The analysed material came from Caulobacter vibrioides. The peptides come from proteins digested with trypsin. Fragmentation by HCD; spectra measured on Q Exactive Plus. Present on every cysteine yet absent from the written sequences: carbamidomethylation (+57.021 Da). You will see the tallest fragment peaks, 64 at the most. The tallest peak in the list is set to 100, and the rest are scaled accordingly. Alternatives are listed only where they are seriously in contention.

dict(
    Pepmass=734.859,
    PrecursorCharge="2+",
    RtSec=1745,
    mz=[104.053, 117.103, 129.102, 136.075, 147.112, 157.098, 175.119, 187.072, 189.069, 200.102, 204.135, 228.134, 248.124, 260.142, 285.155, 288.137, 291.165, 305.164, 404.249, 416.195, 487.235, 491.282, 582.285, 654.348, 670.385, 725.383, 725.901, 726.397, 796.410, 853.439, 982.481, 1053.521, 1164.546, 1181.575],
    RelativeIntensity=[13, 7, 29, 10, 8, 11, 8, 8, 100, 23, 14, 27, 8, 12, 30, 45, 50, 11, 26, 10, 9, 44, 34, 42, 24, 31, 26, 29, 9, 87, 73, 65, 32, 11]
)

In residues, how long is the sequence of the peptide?
It has 15 residues.

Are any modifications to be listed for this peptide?
No modifications to list.

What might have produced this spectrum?
  MGVQAEGAAYSLSGK - 99%

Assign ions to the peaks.
147.112 -> y1; 204.135 -> y2; 291.165 -> y3; 404.249 -> y4; 491.282 -> y5; 654.348 -> y6; 725.383 -> y7; 796.410 -> y8; 853.439 -> y9; 982.481 -> y10; 1053.521 -> y11; 1181.575 -> y12; 189.069 -> b2; 288.137 -> b3; 416.195 -> b4; 487.235 -> b5; 129.102 -> y1-H2O; 1164.546 -> y12-NH3; 582.285 -> y12-H2O 2+; 260.142 -> a3; 157.098 -> GV internal; 187.072 -> EG internal; 200.102 -> QA internal; 228.134 -> VQ internal; 285.155 -> GVQ internal; 104.053 -> immonium M; 136.075 -> immonium Y

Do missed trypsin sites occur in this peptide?
Zero.

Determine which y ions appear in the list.
y1, y2, y3, y4, y5, y6, y7, y8, y9, y10, y11 and y12.